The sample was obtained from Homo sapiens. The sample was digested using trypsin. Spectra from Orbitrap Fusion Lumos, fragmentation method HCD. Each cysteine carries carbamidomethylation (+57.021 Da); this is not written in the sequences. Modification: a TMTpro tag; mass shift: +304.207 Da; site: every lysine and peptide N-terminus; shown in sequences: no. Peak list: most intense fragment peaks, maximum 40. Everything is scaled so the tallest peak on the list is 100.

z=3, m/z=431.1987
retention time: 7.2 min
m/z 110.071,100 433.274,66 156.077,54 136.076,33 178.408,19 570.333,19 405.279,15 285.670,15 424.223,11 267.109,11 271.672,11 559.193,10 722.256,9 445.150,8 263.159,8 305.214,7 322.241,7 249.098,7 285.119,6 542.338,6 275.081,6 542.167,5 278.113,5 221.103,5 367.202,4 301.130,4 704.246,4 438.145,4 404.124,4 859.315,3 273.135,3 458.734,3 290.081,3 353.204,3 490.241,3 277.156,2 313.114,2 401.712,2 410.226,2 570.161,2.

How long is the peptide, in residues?
Length: 7 residues.

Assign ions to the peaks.
110.071: imm(H)
433.274: b_1
156.077: y_1
136.076: imm(Y)
570.333: b_2
405.279: a_1
285.670: b_2++
424.223: b_4++
267.109: y_2-H2O
559.193: y_4
722.256: y_5
445.150: y_3
305.214: tag ion
285.119: y_2
542.338: a_2
275.081: int(NC)
542.167: y_4-NH3
278.113: int(YN)
367.202: b_3++
301.130: int(HY)
704.246: y_5-H2O
438.145: int(YNC)
404.124: int(NCE)
859.315: y_6
273.135: int(HY-CO)
290.081: int(CE)
277.156: b_2-NH3++

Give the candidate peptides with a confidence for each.
  QHYNCEH (99%)

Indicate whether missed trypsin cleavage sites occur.
Zero.

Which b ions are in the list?
b1, b2, b3 and b4.